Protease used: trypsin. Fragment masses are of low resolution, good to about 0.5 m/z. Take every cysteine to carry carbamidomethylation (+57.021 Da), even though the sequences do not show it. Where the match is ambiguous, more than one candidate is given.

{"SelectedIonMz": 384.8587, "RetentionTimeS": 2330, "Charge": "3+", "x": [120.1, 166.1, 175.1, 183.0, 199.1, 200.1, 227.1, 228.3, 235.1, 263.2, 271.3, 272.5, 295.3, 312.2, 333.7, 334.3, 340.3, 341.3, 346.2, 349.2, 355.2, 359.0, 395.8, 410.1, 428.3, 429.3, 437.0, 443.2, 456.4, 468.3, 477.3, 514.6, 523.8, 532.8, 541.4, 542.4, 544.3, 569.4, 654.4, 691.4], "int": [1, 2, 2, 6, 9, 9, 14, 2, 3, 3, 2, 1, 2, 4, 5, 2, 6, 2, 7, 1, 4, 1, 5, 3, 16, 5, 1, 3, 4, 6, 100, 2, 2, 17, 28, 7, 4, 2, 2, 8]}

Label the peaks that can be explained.
y1 +R at 175.1, y2 +H at 312.2, y3 +M at 443.2, y4 +T at 544.3, y5 +F at 691.4, y6++ +V at 395.8, y7++ +Y at 477.3, y8++ +Q at 541.4, y2-NH3 at 295.3, imm F at 120.1

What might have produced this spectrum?
AQYVFTMHR
Reliability: firm

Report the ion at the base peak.
The ion y7++ gives the peak at m/z 477.3; it corresponds to the last 7 residues (YVFTMHR), charge 2+.

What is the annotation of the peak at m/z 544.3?
At m/z 544.3 the ion is y4, which denotes the last 4 residues (TMHR), charge 1+.